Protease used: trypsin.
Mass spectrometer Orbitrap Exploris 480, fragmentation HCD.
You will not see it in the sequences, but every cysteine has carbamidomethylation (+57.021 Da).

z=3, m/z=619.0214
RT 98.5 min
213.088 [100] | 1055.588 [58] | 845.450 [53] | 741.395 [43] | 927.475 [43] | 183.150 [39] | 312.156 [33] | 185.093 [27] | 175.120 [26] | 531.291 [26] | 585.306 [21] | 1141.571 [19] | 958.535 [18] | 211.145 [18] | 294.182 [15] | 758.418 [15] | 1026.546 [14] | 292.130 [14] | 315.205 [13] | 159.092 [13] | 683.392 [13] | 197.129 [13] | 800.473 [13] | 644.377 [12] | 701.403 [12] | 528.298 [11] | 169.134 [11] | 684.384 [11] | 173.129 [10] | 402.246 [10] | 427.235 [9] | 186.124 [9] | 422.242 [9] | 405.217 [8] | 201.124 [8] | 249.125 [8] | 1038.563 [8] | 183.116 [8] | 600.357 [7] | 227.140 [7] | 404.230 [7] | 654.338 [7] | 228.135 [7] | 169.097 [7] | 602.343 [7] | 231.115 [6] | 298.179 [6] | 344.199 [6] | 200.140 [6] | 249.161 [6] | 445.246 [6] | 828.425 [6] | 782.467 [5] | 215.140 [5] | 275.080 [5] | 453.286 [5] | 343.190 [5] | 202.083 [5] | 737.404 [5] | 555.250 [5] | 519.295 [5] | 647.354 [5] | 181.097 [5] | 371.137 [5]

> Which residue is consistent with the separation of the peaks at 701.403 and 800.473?
It works out to 99.070, which fits valine (V) (residue mass 99.068).

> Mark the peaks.
y1 +R	175.120
y3 +NL	402.246
y4 +E	531.291
y5 +I	644.377
y6 +N	758.418
y7 +S	845.450
y8 +L	958.535
y9 +P	1055.588
y9(2+)	528.298
b2 +GK	186.124
b5 +APV	453.286
b6 +F	600.357
b7 +T	701.403
b8 +V	800.473
y6-NH3	741.395
y7-NH3	828.425
y9-NH3	1038.563
y9-H2O(2+)	519.295
b2-NH3	169.097
b7-H2O	683.392
internal-TVP	298.179
internal-PVF	344.199
internal-PVFT	445.246

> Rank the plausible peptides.
GKAPVFTVPLSNIENLR
Assignment confidence: 99%

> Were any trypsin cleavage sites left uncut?
The chain stayed uncut after K2, which makes 1.

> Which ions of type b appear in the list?
b2, b5, b6, b7 and b8.